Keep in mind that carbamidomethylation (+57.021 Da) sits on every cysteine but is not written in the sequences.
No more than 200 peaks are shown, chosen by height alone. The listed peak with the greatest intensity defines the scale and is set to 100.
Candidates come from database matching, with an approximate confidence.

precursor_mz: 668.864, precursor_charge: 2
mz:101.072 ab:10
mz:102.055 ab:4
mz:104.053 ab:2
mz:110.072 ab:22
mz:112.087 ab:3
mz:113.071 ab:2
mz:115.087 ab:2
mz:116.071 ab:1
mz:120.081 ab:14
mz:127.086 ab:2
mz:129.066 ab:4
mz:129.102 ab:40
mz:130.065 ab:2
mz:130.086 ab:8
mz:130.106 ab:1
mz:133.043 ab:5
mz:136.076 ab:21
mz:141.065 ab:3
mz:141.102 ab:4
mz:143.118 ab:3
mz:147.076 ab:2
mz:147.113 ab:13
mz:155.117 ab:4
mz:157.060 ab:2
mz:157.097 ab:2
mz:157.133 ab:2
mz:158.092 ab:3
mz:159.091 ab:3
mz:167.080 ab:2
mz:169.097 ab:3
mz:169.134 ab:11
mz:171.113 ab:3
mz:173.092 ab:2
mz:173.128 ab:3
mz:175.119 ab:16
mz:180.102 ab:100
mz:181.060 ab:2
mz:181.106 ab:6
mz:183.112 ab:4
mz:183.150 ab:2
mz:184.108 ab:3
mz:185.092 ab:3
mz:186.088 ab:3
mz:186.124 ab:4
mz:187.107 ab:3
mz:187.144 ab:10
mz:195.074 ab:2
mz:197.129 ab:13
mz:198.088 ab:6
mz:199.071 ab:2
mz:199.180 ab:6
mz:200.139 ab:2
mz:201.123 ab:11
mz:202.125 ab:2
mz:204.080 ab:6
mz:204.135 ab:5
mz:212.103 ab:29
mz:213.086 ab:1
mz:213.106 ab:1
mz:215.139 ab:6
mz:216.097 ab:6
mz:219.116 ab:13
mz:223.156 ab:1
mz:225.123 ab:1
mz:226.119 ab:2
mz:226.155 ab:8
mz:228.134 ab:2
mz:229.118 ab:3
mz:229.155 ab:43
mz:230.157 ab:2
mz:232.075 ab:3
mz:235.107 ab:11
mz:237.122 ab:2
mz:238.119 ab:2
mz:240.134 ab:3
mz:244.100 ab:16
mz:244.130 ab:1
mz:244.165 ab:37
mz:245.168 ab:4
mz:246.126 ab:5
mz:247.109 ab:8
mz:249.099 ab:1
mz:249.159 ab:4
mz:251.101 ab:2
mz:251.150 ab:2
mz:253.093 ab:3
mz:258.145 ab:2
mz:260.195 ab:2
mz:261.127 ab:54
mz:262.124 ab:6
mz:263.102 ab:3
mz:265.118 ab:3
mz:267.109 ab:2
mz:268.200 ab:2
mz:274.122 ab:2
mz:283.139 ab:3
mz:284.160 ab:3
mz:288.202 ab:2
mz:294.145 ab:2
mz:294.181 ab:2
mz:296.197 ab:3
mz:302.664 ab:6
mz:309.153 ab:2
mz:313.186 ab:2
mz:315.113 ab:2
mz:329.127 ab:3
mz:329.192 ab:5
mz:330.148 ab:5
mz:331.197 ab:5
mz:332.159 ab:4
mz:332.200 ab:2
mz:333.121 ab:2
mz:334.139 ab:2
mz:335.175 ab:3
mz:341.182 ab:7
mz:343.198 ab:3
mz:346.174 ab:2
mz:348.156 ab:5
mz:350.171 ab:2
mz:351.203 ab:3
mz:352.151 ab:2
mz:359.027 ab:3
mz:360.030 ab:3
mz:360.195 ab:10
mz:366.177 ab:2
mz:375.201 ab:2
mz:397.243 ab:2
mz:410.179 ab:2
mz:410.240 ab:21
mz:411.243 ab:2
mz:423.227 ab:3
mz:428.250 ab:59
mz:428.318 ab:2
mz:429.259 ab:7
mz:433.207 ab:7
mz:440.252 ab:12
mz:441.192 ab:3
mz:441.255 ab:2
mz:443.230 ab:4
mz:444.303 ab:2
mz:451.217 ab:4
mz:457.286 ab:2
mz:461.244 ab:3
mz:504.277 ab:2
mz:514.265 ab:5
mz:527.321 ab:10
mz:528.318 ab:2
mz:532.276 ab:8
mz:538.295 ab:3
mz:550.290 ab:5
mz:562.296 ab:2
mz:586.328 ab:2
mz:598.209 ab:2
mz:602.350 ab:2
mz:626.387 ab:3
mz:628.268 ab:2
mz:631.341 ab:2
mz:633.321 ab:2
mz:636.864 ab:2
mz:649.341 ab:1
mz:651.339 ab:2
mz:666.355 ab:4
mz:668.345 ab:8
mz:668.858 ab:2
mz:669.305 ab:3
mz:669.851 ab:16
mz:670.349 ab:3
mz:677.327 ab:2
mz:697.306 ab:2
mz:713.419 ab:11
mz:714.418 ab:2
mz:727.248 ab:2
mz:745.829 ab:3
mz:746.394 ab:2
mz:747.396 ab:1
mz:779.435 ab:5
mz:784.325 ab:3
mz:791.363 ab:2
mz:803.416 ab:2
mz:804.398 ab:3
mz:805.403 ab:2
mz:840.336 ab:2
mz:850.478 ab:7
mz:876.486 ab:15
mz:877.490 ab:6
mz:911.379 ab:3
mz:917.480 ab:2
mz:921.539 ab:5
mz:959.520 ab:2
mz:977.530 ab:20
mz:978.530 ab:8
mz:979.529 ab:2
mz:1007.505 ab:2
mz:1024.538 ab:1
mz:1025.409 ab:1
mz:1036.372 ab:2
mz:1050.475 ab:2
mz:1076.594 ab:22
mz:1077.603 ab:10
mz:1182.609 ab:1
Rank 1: IM[Oxidation]VTYSVVPSPK (prob. 99%)
Theoretical neutral mass: 1335.7108 Da
Bond coverage: 10 of 11
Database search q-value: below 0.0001
Species: Echinococcus multilocularis
Order taken from the database: I1-M2
Fragment annotation: immonium M = 104.053, y1-H2O+ = 129.102, y1-NH3+ = 130.086, y1-H2O+ isotope = 130.106, immonium Y = 136.076, y1+ = 147.113, b2-CH4SO+ = 197.129, y2-H2O+ = 226.155, y2+ = 244.165, y2+ isotope = 245.168, b2+ = 261.127, internal VPS = 284.160, b3-CH4SO+ = 296.197, y3-H2O+ = 313.186, internal M[Oxidation]VT-H2O = 330.148, y3+ = 331.197, internal YSV-H2O = 332.159, y3+ isotope = 332.200, internal TYS-H2O = 334.139, internal M[Oxidation]VT = 348.156, internal YSV = 350.171, internal TYS = 352.151, b3+ = 360.195, b4-CH4SO+ = 397.243, y4-H2O+ = 410.240, y4-H2O+ isotope = 411.243, y4+ = 428.250, b4-H2O+ = 443.230, internal VTYS = 451.217, b4+ = 461.244, y5+ = 527.321, y6+ = 626.387, precursor-CH4SO++ = 636.864, precursor++ = 668.858, y7+ = 713.419, y7+ isotope = 714.418, y8+ = 876.486, y8+ isotope = 877.490, y9-H2O+ = 959.520, y9+ = 977.530, y9+ isotope = 978.530, y9+ 2nd isotope = 979.529, y10+ = 1076.594, y10+ isotope = 1077.603

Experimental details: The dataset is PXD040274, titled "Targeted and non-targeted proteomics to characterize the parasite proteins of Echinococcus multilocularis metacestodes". organism=Echinococcus multilocularis. Sample conditions: material: metacestode vesicle tissue; method: nanoLC C18, Q Exactive, data-dependent label-free. Digestion was done with trypsin. Fragmentation used: HCD.